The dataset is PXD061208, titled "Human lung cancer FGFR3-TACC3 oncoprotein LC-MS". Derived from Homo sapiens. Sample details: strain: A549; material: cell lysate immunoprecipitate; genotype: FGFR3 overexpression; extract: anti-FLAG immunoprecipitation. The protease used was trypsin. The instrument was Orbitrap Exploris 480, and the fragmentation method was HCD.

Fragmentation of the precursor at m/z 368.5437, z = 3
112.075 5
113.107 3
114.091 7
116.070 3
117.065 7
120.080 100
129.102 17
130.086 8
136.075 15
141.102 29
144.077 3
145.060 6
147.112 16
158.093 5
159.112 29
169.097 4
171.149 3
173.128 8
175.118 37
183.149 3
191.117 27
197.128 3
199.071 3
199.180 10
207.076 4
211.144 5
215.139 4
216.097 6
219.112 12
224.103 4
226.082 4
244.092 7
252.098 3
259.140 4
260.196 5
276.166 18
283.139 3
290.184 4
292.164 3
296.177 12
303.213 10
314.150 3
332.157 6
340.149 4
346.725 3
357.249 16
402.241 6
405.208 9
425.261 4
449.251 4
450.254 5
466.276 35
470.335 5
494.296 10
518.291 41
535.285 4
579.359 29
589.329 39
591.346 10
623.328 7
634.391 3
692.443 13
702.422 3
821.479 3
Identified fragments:
y1 175.118
y2 303.213
y3 466.276
y4 579.359
y4++ 290.184
y5 692.443
y5++ 346.725
y6 821.479
b2 169.097
b3 283.139
y1-NH3 158.093
y3-NH3 449.251
y6-H2O++ 402.241
a2 141.102
Y immonium 136.075
Leading candidate: S(-18.01)VNELIYKR (confidence 60%) or SVNE(-18.01)LIYKR (confidence 30%)